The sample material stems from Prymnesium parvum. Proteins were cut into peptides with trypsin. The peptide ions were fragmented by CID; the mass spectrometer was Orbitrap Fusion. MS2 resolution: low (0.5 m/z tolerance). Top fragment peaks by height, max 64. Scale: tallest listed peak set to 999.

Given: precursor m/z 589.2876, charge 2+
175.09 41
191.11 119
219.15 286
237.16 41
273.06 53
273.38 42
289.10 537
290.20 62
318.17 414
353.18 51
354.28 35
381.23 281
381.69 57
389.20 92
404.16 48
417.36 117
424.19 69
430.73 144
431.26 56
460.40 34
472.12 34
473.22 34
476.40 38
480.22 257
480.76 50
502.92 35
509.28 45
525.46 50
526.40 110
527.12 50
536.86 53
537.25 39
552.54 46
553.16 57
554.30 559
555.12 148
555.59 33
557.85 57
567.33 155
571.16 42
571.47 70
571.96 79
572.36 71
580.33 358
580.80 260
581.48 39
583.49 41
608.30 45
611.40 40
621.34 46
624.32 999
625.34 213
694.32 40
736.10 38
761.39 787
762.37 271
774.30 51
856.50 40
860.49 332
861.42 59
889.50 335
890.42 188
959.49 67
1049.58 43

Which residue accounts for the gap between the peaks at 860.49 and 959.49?
Subtraction gives 99.00, which matches the residue mass of valine (V) (99.07).

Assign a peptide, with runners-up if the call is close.
1) AFVVHGYDGGR [very high]

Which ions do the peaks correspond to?
175.09,y1
191.11,a2
219.15,b2
289.10,y3
318.17,b3
381.23,y7++
389.20,a4
404.16,y4
417.36,b4
430.73,y8++
480.22,y9++
526.40,a5
567.33,y5
580.33,p-H2O++
611.40,b6
624.32,y6
625.34,y6 M+1
761.39,y7
762.37,y7 M+1
774.30,b7
860.49,y8
861.42,y8 M+1
889.50,b8
890.42,b8 M+1
959.49,y9

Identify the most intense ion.
Identity of m/z 624.32: y6 - the last 6 residues (GYDGGR), charge 1+.

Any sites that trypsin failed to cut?
No.